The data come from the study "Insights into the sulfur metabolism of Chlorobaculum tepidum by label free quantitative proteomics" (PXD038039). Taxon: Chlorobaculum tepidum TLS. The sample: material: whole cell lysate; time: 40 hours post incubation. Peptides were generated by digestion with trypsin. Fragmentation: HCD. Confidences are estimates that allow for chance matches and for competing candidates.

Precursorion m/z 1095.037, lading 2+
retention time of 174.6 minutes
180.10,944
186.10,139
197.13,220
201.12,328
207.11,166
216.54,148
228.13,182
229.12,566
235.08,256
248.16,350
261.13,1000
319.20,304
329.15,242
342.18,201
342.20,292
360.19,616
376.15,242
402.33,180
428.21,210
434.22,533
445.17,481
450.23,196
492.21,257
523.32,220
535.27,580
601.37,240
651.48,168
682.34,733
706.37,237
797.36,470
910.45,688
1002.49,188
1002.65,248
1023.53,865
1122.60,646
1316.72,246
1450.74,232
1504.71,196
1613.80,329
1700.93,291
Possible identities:
1. IDLSM(+15.99)YDNVVILDFTDATK - 99%
Modified residues: oxidation on M5
Intensity explained: 54%
Protein match: DUF4410 domain-containing protein (CT1283, Q8KCX4)
Residues: 32-50
Protein's organism: Chlorobaculum tepidum
Observed mass: 2188.059 Da
Residues whose order the peaks leave open: I1-D2, S4-M5, D7-V9, T18-K19
Assignments:
180.10,944 ?
186.10,139 ?
197.13,220 ?
201.12,328 a2
207.11,166 ?
216.54,148 ?
228.13,182 ?
229.12,566 b2
235.08,256 int SM(+15.99)
248.16,350 y2
261.13,1000 ?
319.20,304 y3
329.15,242 int DNV
342.18,201 ?
342.20,292 b3
360.19,616 ?
376.15,242 ?
402.33,180 ?
428.21,210 int DNVV
434.22,533 y4
445.17,481 ?
450.23,196 ?
492.21,257 int YDNV
523.32,220 ?
535.27,580 y5
601.37,240 ?
651.48,168 ?
682.34,733 y6
706.37,237 ?
797.36,470 y7
910.45,688 y8
1002.49,188 ?
1002.65,248 ?
1023.53,865 y9
1122.60,646 y10
1316.72,246 ?
1450.74,232 y13
1504.71,196 ?
1613.80,329 y14
1700.93,291 ?